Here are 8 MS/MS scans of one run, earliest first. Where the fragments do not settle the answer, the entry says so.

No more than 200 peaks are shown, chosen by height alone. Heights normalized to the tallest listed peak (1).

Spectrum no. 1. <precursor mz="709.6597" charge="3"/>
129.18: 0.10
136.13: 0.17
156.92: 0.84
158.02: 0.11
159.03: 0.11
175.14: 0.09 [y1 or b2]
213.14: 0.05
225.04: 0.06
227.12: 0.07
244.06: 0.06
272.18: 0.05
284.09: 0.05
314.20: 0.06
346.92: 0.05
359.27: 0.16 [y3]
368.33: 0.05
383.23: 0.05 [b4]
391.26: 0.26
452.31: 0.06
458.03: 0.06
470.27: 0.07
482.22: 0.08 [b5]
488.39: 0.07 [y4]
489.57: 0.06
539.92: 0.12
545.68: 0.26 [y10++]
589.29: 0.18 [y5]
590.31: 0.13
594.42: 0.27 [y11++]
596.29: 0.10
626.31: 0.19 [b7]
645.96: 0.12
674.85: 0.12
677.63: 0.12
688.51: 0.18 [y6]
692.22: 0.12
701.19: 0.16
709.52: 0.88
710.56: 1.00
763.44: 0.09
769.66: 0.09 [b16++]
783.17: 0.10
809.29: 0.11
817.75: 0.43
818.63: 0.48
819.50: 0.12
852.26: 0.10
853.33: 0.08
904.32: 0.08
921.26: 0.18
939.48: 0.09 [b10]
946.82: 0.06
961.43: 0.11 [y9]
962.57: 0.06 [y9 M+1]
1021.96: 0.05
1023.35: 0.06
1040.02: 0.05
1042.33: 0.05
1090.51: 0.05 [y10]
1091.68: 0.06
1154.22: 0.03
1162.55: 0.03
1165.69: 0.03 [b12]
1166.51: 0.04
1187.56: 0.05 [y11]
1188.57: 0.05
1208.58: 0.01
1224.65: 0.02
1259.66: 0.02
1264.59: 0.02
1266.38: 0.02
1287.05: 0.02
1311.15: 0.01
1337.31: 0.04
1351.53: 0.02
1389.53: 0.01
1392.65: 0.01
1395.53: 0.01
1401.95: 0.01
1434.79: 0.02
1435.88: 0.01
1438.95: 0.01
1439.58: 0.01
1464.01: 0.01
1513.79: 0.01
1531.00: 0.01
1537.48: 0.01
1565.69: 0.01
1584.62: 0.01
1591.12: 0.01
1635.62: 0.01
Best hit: SSAHVGSPESPEGSEVTEPSR via the M+1 peak (confidence 99%)
Modifications: none | Intensity explained: 21%

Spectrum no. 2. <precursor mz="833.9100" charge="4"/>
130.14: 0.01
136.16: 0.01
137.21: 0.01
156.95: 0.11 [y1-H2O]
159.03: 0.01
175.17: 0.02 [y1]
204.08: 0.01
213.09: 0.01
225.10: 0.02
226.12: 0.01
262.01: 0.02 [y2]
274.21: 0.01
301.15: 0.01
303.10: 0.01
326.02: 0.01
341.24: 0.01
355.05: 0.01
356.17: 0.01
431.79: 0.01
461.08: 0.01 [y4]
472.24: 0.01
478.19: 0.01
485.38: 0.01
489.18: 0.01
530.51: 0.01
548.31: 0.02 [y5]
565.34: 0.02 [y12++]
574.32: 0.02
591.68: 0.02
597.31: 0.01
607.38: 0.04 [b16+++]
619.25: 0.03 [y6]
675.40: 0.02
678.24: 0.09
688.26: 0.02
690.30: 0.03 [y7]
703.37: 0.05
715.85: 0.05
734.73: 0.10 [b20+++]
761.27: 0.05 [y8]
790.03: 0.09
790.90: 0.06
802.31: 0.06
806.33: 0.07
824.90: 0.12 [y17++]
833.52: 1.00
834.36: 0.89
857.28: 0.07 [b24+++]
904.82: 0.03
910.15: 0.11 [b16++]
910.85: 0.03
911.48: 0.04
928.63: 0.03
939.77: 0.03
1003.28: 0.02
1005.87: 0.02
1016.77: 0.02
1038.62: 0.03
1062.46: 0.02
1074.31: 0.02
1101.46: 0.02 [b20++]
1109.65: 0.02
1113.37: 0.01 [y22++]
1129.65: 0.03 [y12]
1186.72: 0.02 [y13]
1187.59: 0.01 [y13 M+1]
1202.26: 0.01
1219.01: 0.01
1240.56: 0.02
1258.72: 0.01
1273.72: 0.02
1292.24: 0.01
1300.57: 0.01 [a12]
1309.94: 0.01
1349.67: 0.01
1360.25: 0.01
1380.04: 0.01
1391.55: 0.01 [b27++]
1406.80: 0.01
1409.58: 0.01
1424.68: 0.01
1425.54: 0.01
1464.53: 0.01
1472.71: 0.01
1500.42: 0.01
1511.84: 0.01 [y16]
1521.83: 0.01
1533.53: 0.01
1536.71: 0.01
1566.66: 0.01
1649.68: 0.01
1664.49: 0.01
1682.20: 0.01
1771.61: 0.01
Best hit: NSPVERPPRASHSEHHPDLGPAAEAAASQASR via the M+3 peak (confidence 85%)
Modifications: none | Intensity explained: 21%

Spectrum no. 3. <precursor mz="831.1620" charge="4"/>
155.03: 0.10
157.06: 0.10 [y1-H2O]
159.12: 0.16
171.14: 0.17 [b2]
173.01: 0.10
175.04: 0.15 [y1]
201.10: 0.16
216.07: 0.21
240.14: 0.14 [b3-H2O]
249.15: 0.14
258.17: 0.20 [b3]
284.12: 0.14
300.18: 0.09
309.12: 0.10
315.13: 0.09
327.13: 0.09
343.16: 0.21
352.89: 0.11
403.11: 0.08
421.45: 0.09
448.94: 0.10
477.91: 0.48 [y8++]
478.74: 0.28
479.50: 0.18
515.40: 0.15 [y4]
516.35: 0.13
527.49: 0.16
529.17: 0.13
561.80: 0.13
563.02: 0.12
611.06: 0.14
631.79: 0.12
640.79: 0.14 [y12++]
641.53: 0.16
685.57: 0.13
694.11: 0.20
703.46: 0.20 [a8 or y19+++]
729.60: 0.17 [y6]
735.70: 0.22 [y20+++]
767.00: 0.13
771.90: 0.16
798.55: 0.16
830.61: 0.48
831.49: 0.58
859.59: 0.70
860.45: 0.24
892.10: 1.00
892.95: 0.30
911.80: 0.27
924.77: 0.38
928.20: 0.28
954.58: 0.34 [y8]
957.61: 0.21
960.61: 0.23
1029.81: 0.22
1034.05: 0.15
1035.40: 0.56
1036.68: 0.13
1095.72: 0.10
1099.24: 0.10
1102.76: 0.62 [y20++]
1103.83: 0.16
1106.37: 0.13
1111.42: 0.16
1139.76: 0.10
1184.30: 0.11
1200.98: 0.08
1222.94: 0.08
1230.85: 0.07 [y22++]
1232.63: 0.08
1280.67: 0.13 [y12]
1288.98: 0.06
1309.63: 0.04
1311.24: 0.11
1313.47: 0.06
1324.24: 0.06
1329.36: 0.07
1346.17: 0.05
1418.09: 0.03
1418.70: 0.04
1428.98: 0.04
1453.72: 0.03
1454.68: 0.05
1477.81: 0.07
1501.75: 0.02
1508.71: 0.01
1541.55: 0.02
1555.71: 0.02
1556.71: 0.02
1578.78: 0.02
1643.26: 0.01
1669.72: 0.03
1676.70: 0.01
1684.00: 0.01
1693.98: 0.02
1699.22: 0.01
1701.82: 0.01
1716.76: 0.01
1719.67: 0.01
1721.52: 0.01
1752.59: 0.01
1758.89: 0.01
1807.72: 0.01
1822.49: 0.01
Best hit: VASLACEGEQQPDTRPEDLPGATPQTLPKDR via the M+2 peak (confidence 85%)
Modifications: none | Intensity explained: 21%

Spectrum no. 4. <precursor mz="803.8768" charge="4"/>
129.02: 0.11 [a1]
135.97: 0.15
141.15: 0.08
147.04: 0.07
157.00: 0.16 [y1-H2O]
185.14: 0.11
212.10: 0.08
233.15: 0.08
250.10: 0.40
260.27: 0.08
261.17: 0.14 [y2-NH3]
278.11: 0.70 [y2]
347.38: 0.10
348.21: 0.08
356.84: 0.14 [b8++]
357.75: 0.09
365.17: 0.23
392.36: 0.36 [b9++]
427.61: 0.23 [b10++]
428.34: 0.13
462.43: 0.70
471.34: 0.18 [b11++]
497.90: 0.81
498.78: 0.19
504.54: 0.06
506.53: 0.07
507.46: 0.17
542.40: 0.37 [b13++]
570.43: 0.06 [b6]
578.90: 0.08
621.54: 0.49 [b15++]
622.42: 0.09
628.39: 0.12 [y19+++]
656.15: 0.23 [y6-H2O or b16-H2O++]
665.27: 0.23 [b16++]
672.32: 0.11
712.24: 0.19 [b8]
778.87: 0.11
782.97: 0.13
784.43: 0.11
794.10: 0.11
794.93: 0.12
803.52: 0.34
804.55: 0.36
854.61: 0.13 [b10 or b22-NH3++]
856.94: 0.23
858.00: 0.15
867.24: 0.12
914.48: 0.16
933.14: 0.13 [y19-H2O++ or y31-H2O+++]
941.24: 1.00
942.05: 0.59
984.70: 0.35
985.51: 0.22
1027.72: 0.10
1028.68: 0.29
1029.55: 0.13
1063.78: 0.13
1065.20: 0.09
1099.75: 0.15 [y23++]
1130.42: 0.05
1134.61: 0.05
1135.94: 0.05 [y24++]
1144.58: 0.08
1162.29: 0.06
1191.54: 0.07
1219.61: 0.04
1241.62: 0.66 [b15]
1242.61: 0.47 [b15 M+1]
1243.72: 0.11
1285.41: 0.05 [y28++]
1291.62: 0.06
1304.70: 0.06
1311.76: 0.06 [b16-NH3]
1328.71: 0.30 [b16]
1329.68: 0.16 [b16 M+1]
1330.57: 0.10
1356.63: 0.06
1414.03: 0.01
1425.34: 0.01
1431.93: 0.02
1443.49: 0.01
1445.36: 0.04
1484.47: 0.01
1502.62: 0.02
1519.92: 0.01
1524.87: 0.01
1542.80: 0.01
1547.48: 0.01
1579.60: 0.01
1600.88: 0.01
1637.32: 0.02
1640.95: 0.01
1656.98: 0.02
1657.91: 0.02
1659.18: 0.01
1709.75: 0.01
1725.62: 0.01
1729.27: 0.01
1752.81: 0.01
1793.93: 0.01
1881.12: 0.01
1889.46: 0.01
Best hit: RPAASSAAAASAAASSPAGGGGEAQELLEHCGVCR via the M+2 peak (confidence 75%) / RPAASSAAAASAAASSPAGGGGEAQ(deam)ELLEHCGVCR via the M+1 peak (confidence 15%)
A deamidated peptide is hard to tell from a heavier isotope of the unmodified one.

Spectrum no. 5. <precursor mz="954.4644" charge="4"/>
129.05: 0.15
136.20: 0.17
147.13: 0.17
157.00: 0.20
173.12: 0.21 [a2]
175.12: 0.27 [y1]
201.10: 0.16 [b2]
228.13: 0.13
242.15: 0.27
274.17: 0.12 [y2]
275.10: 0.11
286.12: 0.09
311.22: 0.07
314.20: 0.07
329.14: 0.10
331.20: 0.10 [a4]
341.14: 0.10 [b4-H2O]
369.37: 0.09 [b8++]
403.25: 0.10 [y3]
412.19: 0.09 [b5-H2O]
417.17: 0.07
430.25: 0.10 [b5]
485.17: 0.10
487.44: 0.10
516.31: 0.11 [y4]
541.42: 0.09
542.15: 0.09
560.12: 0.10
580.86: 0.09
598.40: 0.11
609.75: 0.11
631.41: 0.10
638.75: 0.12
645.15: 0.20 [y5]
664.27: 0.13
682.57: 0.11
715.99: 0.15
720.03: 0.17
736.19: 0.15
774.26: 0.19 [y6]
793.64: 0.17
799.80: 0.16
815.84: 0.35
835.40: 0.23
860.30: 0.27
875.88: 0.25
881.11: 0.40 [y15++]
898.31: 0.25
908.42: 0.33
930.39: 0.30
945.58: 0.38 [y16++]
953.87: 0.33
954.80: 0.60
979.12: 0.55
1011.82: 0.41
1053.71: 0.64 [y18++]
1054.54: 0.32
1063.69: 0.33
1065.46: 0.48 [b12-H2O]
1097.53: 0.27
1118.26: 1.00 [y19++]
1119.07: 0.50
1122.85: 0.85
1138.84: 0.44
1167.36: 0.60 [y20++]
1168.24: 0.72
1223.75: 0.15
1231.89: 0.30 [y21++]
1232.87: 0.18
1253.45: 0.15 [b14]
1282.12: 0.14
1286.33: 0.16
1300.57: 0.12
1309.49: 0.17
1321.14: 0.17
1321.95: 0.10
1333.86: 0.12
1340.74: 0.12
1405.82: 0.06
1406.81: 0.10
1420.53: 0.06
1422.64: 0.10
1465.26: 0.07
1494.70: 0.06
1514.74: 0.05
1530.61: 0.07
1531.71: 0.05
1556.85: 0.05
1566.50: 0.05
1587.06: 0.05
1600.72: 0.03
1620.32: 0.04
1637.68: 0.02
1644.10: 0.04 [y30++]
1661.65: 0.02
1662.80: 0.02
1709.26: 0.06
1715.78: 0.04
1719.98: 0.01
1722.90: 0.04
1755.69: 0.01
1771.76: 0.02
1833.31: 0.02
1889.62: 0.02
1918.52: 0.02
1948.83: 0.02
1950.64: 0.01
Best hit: VTTGAPIPCGADAVVQVEDTELIRESDDGTEELEVR via the M+1 peak (confidence 99%)
Modifications: none | Intensity explained: 30%

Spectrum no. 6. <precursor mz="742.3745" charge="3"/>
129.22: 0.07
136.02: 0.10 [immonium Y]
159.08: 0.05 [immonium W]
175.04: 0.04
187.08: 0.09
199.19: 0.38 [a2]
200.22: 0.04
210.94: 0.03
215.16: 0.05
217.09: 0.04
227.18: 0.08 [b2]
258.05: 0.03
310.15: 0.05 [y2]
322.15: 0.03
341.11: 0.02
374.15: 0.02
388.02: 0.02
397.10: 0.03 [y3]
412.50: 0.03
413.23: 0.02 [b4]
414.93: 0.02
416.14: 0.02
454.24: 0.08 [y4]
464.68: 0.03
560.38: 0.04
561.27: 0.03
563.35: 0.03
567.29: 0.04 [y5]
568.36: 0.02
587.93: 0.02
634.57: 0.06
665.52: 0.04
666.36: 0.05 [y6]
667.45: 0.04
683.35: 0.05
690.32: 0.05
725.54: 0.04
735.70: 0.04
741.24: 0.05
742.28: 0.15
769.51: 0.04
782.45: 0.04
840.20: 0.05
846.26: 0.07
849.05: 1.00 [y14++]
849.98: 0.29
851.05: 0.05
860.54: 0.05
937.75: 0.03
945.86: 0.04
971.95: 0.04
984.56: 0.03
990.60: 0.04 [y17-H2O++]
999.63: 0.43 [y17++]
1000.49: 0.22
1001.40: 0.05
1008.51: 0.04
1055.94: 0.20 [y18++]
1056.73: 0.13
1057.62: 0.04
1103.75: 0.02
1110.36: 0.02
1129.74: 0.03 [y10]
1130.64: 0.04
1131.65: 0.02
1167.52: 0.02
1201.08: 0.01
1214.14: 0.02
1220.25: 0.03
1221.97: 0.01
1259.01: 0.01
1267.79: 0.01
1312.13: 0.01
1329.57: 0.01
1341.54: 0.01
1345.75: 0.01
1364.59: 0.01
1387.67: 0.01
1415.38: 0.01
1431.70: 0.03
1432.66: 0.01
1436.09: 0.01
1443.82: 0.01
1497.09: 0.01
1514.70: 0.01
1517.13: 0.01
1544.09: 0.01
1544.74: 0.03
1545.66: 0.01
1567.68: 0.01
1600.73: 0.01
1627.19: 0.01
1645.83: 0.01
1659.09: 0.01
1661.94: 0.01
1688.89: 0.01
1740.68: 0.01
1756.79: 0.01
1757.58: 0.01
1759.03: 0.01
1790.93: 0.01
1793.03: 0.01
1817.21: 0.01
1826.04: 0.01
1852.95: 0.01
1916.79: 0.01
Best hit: ILGEDPRWQDSNFVLGSYK via the M+1 peak (confidence 99%)
Modifications: none | Intensity explained: 47%

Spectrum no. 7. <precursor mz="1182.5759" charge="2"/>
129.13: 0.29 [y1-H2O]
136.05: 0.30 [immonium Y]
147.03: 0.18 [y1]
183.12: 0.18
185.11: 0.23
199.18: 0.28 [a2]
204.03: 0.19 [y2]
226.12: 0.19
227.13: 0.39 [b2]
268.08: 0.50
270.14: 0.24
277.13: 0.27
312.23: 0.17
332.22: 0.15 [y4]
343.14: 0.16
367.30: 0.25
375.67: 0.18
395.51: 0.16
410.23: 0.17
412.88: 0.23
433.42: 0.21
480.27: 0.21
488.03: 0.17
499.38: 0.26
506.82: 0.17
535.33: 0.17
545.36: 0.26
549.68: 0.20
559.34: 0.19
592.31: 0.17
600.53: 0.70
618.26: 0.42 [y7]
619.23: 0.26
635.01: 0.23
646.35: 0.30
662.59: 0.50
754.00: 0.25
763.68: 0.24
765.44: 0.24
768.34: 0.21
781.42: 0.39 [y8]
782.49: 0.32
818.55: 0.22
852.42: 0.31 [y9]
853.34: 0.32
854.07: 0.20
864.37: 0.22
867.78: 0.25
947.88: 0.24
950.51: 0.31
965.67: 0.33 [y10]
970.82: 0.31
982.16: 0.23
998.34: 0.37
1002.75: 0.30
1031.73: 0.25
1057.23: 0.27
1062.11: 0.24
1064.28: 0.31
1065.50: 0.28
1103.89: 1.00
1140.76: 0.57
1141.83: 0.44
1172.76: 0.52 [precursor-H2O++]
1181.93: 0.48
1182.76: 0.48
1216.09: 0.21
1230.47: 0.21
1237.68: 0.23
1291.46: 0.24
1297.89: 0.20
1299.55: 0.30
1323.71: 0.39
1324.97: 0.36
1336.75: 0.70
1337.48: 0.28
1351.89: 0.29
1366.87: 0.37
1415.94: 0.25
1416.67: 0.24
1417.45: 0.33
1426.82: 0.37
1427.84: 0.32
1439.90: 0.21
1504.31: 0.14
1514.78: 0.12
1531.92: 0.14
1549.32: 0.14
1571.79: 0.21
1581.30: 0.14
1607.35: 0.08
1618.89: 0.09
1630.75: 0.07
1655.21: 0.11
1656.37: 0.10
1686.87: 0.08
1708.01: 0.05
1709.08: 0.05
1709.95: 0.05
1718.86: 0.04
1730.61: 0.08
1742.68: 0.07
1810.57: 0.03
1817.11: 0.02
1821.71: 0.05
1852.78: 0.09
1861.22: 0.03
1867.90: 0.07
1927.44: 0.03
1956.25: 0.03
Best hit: LIEGCFEGYNATVLAYGQTGAGK via the M+2 peak (confidence 60%) / LIEGCFEGYN(deam)ATVLAYGQTGAGK via the M+1 peak (confidence 40%)
A deamidated peptide is hard to tell from a heavier isotope of the unmodified one.

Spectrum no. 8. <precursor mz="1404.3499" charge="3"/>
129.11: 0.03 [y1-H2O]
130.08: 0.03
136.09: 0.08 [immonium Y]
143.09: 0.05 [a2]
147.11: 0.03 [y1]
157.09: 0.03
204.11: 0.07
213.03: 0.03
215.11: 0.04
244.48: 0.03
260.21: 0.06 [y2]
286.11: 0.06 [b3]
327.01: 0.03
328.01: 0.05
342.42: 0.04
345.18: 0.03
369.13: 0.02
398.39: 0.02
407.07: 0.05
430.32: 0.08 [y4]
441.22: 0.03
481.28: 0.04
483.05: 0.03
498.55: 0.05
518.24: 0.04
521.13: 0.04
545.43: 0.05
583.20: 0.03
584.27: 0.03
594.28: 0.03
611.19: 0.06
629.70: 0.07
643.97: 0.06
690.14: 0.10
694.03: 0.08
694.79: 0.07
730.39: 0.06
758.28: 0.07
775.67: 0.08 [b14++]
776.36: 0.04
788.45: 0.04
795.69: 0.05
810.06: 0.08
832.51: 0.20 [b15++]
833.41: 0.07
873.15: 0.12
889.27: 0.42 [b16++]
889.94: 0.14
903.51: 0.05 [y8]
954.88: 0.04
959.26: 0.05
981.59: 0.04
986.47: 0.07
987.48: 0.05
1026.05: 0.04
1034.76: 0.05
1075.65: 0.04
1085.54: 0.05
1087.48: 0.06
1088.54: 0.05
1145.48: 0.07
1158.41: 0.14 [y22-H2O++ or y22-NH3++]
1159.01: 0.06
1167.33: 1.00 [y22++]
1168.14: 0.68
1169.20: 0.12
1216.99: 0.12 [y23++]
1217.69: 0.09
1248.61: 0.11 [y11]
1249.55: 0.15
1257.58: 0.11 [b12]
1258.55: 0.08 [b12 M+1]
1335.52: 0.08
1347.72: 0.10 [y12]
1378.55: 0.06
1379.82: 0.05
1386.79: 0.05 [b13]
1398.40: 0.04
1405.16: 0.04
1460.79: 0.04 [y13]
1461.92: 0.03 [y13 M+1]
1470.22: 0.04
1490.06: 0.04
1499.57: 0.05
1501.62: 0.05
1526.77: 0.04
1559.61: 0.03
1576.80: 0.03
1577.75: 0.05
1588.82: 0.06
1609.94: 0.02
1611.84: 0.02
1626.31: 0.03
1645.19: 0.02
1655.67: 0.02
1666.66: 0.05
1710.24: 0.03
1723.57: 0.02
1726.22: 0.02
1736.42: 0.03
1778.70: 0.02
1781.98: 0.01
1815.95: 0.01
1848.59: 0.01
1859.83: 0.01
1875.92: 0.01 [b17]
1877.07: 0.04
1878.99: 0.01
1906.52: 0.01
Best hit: AVDPDFGKNAEIEYNIVPGDGGNLFDIVTDEDTQEGIIK via the M+3 peak (confidence 65%) / AVDPDFGKN(deam)AEIEYNIVPGDGGNLFDIVTDEDTQEGIIK via the M+2 peak (confidence 15%)
A deamidated peptide is hard to tell from a heavier isotope of the unmodified one.

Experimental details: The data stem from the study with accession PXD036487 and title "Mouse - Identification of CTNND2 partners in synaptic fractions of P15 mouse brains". The sample derives from Mus musculus. The study seeks binding partners of the synaptic protein CTNND2 (delta-catenin) in developing synapses. Synaptic membrane fractions from postnatal day 15 mouse brains were immunoprecipitated with an anti-CTNND2 antibody or control rabbit IgG, and the bound proteins were identified by LC-MS/MS. Brain subcellular fractionation gave CHAPS-solubilised synaptic membranes; co-IP used anti-CTNND2 or IgG cross-linked to protein G magnetic beads; on-bead trypsin/LysC digestion; C18 StageTip desalting; LC-MS/MS on an Orbitrap Fusion. Experimental condition: strain: Swiss; material: brain synaptic membrane fraction; time: postnatal day 15. Digestion of the proteins employed trypsin. Mass spectrometer: Orbitrap Fusion. Fragmentation method: HCD. Low-resolution MS/MS; allow 0.5 m/z on fragment masses.